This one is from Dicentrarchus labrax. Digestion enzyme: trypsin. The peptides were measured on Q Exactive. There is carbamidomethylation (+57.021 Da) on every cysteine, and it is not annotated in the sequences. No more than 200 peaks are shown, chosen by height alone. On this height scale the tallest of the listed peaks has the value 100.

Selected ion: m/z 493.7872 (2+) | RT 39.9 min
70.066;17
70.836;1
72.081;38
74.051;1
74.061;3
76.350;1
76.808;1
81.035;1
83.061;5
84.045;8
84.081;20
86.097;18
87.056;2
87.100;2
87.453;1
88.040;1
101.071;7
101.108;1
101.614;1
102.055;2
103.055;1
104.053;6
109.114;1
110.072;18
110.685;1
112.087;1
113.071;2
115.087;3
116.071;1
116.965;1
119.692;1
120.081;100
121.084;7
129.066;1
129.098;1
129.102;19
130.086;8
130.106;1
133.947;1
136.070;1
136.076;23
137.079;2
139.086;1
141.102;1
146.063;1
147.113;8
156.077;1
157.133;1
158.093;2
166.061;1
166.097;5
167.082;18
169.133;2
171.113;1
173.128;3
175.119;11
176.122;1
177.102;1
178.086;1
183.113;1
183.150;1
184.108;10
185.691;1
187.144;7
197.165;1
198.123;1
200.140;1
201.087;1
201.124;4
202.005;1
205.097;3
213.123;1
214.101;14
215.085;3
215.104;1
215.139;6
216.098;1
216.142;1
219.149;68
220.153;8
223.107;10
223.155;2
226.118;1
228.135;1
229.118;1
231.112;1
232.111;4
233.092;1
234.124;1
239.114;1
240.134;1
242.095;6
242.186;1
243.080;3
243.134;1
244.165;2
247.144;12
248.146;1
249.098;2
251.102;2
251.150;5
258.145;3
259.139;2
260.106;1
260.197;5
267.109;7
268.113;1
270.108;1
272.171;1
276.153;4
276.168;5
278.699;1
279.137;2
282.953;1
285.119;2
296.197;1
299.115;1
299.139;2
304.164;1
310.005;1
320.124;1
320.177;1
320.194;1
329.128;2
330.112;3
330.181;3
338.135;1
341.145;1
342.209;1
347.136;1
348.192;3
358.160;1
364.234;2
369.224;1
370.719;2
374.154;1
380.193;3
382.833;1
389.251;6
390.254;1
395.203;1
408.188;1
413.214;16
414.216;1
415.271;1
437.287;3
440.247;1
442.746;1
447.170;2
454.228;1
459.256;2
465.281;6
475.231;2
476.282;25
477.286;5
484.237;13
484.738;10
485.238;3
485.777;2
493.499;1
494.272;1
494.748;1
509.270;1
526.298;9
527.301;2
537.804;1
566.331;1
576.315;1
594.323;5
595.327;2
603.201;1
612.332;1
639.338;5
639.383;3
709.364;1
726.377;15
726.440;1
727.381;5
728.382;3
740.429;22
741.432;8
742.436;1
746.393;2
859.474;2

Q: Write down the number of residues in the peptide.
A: It has 8 residues.

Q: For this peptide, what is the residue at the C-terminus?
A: Lysine (K).

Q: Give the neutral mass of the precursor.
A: Subtract 1.00728 from the m/z and multiply the result by 2: 985.560 Da.

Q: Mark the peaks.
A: 72.081 imm. V, 74.061 imm. T, 84.045 imm. E-H2O, 84.081 imm. K-NH3, 86.097 imm. L/I, 87.100 imm. L/I isotope, 101.108 imm. K, 102.055 imm. E, 110.072 imm. H, 120.081 imm. F, 121.084 imm. F isotope, 129.102 y1-H2O, 130.086 y1-NH3, 130.106 y1-H2O isotope, 147.113 y1, 173.128 int(VT-CO), 183.113 int(VT-H2O), 187.144 int(TL-CO), 201.124 int(VT), 215.139 int(TL), 216.142 int(TL) isotope, 219.149 a2, 220.153 a2 isotope, 223.155 int(LH-CO), 239.114 int(HE-CO), 247.144 b2, 248.146 b2 isotope, 249.098 int(HE-H2O), 251.150 int(LH), 258.145 y2-H2O, 267.109 int(HE), 268.113 int(HE) isotope, 276.153 y2, 320.194 y5++, 330.181 b3-H2O, 348.192 b3, 364.234 int(LLH), 370.719 y6++, 380.193 int(LHE), 395.203 y3-H2O, 413.214 y3, 414.216 y3 isotope, 465.281 int(TLLH), 509.270 y4-NH3, 526.298 y4, 527.301 y4 isotope, 639.383 y5, 740.429 y6, 741.432 y6 isotope, 742.436 y6 2nd isotope

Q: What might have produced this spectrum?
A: FVTLLHEK
How sure: almost certain, 99%

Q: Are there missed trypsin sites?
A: None were missed.

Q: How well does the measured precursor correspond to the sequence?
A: By calculation the m/z is 493.7871, which means an error of +0.2 ppm.

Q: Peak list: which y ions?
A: y1, y2, y3, y4, y5 and y6.

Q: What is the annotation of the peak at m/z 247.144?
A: The peak at m/z 247.144 is b2: the first 2 residues (FV), charge 1+.